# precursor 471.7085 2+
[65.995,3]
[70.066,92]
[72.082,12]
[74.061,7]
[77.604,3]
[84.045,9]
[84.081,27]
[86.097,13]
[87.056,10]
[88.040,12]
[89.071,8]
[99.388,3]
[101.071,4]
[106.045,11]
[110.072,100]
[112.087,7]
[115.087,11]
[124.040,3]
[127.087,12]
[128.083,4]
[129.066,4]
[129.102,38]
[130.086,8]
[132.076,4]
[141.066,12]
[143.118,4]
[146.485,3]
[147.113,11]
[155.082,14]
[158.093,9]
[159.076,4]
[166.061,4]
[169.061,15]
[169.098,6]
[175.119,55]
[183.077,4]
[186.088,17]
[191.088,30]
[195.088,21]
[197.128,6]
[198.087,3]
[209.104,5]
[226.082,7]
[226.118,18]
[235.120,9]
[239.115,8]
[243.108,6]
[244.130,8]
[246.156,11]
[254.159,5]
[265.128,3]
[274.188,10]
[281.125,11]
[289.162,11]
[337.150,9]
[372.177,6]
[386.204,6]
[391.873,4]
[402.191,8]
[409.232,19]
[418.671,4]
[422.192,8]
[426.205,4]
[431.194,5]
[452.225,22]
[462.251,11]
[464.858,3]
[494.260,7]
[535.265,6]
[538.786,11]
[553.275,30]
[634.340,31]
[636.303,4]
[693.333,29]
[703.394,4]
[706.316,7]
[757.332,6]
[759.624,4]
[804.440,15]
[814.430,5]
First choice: ANGM(ox)TYNR
Probability correct: 0.99
Theoretical neutral mass: 941.4025 Da
Precursor mass error: -0.1 ppm
Bond coverage: 6 of 7
Protein match: Large ribosomal subunit protein bL20 (rplT, A0ABY3ZB55)
Protein positions: 71-78
Organism: Streptomyces rimosus
Precursor neutral mass: 941.402 Da
Ions assigned: y1 175.119, y4 553.275, y6-CH4SO 693.333, y3 452.225, b2 186.088, b2-NH3 169.061, y2 289.162, N immonium 87.056, a2 158.093, T immonium 74.061, b3-NH3 226.082, R-NH3 immonium 112.087, b3 243.108, y4-H2O 535.265, y6 757.332

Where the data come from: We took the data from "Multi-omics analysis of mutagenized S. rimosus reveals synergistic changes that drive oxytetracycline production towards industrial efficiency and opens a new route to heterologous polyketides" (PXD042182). Origin (species): Streptomyces rimosus subsp. rimosus. Experimental condition: material: cells. Digestion of the proteins employed trypsin. Source instrument: Q Exactive HF. Charge deconvolution was applied to those fragments whose charge was readable.